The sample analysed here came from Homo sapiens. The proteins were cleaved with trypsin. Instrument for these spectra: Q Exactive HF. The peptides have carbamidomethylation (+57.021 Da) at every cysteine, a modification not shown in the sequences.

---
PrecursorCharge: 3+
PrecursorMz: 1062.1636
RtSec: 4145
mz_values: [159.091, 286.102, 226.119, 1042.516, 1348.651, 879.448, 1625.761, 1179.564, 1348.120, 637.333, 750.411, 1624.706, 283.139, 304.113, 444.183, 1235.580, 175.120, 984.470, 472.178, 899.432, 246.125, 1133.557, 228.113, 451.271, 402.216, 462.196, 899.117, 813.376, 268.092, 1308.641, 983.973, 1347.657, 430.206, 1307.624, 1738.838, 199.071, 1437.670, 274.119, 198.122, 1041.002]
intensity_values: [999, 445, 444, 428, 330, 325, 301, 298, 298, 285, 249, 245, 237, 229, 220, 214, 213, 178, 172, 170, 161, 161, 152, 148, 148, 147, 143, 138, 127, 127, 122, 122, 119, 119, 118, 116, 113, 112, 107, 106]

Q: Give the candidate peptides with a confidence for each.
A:
1. ESSWPQGFGQLTQLGMEQ(+0.98)HYELGEYIR (95%)

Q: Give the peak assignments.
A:
m/z 159.09: imm(W)
m/z 175.12: y1
m/z 199.07: b2-H2O
m/z 226.12: internal PQ
m/z 246.13: internal SW-CO
m/z 274.12: internal SW
m/z 283.14: internal PQG
m/z 286.10: b3-H2O
m/z 304.11: b3
m/z 430.21: internal PQGF
m/z 451.27: y3
m/z 472.18: b4-H2O
m/z 637.33: y5
m/z 750.41: y6
m/z 813.38: y13²⁺
m/z 879.45: y7
m/z 984.47: y16²⁺
m/z 1041.00: y17²⁺
m/z 1042.52: y8
m/z 1133.56: y19²⁺
m/z 1179.56: y9
m/z 1235.58: y21²⁺
m/z 1308.64: y10
m/z 1348.12: y23²⁺
m/z 1437.67: y11
m/z 1738.84: y14

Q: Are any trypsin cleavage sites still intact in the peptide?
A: Count: 0.